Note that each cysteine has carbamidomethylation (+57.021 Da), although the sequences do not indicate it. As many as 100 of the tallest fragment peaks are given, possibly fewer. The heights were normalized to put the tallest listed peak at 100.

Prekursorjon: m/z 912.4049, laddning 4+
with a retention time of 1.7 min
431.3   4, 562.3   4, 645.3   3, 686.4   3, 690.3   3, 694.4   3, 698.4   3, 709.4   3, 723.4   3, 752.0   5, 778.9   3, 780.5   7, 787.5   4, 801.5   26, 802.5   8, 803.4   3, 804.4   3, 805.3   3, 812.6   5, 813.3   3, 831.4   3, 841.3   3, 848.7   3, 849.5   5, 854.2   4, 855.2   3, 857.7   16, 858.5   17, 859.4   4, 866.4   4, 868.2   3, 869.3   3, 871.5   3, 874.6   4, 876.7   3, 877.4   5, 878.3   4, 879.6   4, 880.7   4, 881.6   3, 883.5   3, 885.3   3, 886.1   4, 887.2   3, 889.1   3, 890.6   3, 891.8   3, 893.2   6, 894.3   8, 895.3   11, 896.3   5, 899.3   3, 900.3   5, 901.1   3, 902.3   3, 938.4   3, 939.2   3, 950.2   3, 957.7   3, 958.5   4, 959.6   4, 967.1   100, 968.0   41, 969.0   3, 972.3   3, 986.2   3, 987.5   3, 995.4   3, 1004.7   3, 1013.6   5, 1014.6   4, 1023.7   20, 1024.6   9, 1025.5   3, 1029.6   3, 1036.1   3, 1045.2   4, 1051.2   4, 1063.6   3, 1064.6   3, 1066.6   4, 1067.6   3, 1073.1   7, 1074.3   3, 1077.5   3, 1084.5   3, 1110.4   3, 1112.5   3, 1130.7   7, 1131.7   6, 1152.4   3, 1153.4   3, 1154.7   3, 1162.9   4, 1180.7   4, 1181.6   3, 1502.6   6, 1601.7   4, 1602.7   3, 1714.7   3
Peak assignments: y(3) at 431.3, y(4) at 562.3, y(5) at 709.4, y(7) at 938.4, y(9) at 1066.6, y(17)(2+) at 967.1, y(18)(2+) at 1023.7, y(20)(2+) at 1130.7, b(6) at 698.4, b(7) at 813.3, b(9) at 1013.6, b(14) at 1601.7, b(14)(2+) at 801.5, b(15) at 1714.7, b(15)(2+) at 857.7, b(8)-18 at 894.3, b(8)-17 at 895.3, b(8)-17 13C at 896.3, b(9) 13C at 1014.6, y(9) 13C at 1067.6, b(14) 13C at 1602.7
Best candidate: NYGVTYDVTSWTDVLPEFGGDTYGADNFMQQR, probability 0.99
Elemental formula: C162H228N40O55S
Monoisotopic mass: 3645.5994 Da
Precursor mass error: -2.5 ppm
Share of listed intensity explained: 42%
Cleavages seen: 11 of 31
Measured neutral mass: 3645.590 Da

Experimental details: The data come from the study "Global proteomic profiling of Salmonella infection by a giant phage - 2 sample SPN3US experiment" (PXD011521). Enzyme used for proteolysis: trypsin. Spectra from LTQ Orbitrap Velos. Low-resolution MS/MS; allow 0.5 m/z on fragment masses.